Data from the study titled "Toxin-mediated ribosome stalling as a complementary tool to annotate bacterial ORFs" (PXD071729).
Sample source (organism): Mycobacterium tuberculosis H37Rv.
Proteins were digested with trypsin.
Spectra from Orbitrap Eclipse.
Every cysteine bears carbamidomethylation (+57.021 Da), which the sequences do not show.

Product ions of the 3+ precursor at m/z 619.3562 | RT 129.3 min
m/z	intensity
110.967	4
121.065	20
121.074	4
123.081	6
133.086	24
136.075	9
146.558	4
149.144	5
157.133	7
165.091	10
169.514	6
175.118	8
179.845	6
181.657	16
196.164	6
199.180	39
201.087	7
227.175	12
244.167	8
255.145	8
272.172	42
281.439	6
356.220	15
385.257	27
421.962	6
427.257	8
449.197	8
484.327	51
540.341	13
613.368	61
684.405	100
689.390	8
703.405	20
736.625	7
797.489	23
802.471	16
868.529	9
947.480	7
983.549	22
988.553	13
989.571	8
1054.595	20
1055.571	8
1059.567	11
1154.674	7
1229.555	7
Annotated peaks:
175.118  y1 +R
272.172  y2 +P
385.257  y3 +L
484.327  y4 +V
613.368  y5 +E
684.405  y6 +A
797.489  y7 +L
868.529  y8 +A
983.549  y9 +D
1054.595  y10 +A
227.175  b2 +LI
356.220  b3 +E
540.341  b5 +LA
703.405  b6 +Y
802.471  b7 +V
988.553  b9 +AD
1059.567  b10 +A
255.145  y2-NH3
199.180  a2
201.087  int AE
427.257  int IELA
136.075  immonium Y
Call: LIELAYVADALAEVLPR - 99%
Mods: none
Monoisotopic mass: 1855.0455 Da
Bonds covered: 14 of 16
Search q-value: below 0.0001
Protein: Mycobacterial cidal antitoxin MbcA (mbcA, P9WLP7)